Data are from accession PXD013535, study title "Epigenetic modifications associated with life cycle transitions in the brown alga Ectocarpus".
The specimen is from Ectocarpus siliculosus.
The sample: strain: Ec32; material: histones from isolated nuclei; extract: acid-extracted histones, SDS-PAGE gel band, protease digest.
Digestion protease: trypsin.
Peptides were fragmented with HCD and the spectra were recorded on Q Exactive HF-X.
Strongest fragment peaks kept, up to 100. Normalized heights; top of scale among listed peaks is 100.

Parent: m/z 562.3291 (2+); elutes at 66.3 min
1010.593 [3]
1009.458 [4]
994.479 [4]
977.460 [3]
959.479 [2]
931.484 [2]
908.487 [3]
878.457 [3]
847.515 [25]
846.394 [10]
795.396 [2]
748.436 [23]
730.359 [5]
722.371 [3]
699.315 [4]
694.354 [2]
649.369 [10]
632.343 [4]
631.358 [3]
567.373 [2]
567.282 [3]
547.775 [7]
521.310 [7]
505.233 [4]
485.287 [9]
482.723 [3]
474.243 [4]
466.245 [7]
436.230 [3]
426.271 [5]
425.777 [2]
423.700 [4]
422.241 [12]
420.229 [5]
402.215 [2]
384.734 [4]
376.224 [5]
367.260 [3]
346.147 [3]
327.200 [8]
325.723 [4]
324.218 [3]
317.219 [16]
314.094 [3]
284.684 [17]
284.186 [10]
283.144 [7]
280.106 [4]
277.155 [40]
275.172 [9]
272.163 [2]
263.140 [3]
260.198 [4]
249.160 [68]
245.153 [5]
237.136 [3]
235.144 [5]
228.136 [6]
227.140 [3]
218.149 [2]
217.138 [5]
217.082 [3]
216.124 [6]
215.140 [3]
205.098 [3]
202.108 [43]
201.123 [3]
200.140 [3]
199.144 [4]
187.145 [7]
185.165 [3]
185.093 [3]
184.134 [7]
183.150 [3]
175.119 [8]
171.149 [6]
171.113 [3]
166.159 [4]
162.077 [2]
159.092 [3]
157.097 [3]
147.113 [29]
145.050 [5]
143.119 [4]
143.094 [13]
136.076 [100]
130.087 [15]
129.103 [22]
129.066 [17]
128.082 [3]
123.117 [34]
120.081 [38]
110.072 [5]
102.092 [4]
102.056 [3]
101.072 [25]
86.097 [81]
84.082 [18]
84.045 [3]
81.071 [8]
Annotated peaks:
147.11 → y1 +K
218.15 → y2 +A
275.17 → y3 +G
422.24 → y4 +F
521.31 → y5 +V
649.37 → y6 +Q
748.44 → y7 +V
277.16 → b2 +LY
376.22 → b3 +V
129.10 → y1-H2O
130.09 → y1-NH3
200.14 → y2-H2O
201.12 → y2-NH3
632.34 → y6-NH3
249.16 → a2
129.07 → internal GA
171.15 → internal VV-CO
199.14 → internal VV
205.10 → internal FG
228.14 → internal VQ
235.14 → internal YV-CO
263.14 → internal YV
426.27 → internal VVQV
84.05 → imm. Q-NH3
84.08 → imm. K-NH3
86.10 → imm. L/I
101.07 → imm. Q
120.08 → imm. F
136.08 → imm. Y
Candidates, best first:
  LYVVQVFGAK - 0.99
Chemical formula: C55H86N12O13 | Theoretical neutral mass: 1122.6437 Da | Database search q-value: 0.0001 | Organism: Ectocarpus siliculosus